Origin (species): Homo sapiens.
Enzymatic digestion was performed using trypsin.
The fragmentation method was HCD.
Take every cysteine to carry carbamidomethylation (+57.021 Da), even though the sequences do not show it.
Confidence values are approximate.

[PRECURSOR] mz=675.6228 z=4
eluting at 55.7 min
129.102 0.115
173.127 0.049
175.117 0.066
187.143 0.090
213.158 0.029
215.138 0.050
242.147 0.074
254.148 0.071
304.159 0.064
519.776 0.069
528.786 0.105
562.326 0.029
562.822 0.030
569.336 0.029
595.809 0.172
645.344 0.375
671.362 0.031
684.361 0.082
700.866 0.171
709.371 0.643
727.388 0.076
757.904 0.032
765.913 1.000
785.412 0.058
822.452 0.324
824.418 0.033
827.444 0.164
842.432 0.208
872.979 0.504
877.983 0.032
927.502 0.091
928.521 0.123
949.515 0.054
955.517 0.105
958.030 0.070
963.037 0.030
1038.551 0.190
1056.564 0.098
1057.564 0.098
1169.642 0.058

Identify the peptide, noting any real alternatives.
KQLAQDTGLTILQVNNWFINARR
Certainty: 0.99

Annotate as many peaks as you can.
y1+ 175.117, y9++ 595.809, y10++ 645.344, y11++ 709.371, y12++ 765.913, y13++ 822.452, y14++ 872.979, y16++ 958.030, b5+ 569.336, b6+ 684.361, b7+ 785.412, b8+ 842.432, b9+ 955.517, b10+ 1056.564, b10++ 528.786, b11+ 1169.642, y11-NH3++ 700.866, y16-NH3++ 949.515, y18-NH3++ 1057.564, b8-H2O+ 824.418, b10-H2O+ 1038.551, b10-H2O++ 519.776, parent-NH3++++ 671.362, internal LT-CO 187.143, internal LT 215.138, internal QL 242.147

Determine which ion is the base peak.
At m/z 765.913 the ion is y12++, which denotes the last 12 residues (LQVNNWFINARR), charge 2+.

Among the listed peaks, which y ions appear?
y1, y9, y10, y11, y12, y13, y14 and y16.